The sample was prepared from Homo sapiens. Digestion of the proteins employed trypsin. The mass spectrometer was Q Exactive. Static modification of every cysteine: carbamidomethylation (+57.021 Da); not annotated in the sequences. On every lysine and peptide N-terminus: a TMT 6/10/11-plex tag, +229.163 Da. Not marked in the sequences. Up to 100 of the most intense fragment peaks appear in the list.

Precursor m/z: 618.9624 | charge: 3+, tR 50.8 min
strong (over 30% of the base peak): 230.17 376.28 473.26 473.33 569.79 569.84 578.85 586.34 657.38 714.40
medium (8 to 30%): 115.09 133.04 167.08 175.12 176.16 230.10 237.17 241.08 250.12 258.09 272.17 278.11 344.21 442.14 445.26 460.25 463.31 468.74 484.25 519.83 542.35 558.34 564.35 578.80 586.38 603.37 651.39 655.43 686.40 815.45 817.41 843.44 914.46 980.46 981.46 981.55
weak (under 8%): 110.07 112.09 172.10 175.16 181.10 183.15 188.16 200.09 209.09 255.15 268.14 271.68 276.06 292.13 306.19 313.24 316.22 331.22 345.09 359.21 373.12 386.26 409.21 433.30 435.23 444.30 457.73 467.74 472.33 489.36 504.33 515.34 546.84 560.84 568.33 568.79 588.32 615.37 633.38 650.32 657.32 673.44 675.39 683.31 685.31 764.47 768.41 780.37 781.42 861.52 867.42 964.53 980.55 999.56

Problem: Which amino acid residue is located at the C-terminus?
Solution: The residue is lysine (K).

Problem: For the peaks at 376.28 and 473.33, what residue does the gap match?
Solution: Taking the difference yields 97.05, in agreement with proline (P), residue mass 97.05.

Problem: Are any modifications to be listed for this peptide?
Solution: Yep: phosphorylation on S9.

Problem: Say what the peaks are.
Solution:
| m/z | ion |
|---|---|
| 376.28 | y1+ +K |
| 473.33 | y2+ +P |
| 237.17 | y2++ |
| 344.21 | b1+ +N |
| 473.26 | b2+ +E |
| 586.34 | b3+ +L |
| 714.40 | b4+ +Q |
| 843.44 | b5+ +E |
| 542.35 | y3-H3PO4+ |
| 271.68 | y3-H3PO4++ |
| 657.38 | y4-H3PO4+ |
| 817.41 | y5-H3PO4+ |
| 409.21 | y5-H3PO4++ |
| 914.46 | y6-H3PO4+ |
| 457.73 | y6-H3PO4++ |
| 568.33 | b3-H2O+ |
| 316.22 | a1+ |
| 445.26 | a2+ |
| 558.34 | a3+ |
| 686.40 | a4+ |
| 815.45 | a5+ |
| 230.10 | internal PC-CO |
| 258.09 | internal PC |
| 276.06 | internal CD |
| 373.12 | internal PCD |
| 133.04 | imm. C(cam) |
| 230.17 | cleaved tag |

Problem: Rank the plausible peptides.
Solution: NELQEPCDS[Phospho]PK
Match confidence: confident